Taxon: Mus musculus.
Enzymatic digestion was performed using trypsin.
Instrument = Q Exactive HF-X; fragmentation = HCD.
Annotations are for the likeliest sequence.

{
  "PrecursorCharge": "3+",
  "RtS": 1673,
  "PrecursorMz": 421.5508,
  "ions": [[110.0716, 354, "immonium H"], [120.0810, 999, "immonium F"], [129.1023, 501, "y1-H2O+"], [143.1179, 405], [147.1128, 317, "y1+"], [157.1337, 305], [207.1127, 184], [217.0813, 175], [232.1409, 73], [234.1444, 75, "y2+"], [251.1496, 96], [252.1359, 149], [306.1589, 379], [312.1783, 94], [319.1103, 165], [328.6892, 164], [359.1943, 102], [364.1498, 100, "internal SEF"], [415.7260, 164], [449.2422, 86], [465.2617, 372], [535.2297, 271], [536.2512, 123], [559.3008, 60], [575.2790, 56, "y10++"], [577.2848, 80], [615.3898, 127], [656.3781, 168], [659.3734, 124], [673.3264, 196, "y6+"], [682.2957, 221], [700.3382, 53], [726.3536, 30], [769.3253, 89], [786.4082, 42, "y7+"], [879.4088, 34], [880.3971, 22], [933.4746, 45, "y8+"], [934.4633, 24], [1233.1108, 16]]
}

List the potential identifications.
- LSEFIHSNTSK (0.99)

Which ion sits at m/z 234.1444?
m/z: 234.1444 | Ion: y2+ | Description: the last 2 residues (SK), charge 1+